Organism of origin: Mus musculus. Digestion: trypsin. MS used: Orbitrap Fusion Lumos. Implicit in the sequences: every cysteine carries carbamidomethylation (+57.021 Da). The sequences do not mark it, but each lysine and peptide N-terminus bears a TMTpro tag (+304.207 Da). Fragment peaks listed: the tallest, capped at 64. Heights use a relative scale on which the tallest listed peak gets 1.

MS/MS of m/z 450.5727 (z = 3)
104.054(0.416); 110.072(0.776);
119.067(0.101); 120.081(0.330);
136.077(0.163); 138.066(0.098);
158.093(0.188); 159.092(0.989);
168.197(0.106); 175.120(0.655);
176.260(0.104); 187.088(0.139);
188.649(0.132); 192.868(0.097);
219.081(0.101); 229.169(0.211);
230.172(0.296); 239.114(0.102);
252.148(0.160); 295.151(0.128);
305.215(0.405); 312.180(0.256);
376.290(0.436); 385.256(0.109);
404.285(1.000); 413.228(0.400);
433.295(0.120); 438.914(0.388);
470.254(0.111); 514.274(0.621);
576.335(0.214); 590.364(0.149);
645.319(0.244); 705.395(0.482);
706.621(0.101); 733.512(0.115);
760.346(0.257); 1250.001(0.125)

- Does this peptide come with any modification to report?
  None.

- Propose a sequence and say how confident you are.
  VWDMTTHR
How sure: high, 99%
Next best: none

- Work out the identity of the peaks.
  immonium M = 104.054, immonium H = 110.072, y_1-NH3 = 158.093, immonium W = 159.092, y_1 = 175.120, int. TH = 239.114, y_2-NH3 = 295.151, cleaved tag = 305.215, y_2 = 312.180, a_1 = 376.290, b_1 = 404.285, y_3 = 413.228, y_4 = 514.274, b_2 = 590.364, y_5 = 645.319, b_3 = 705.395, y_6 = 760.346

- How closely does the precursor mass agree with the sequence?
  m/z (calc) = 450.5700; error = +5.9 ppm.

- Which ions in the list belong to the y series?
  y1, y2, y3, y4, y5 and y6.

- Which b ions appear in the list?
  b1, b2 and b3.

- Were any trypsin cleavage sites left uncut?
  None present.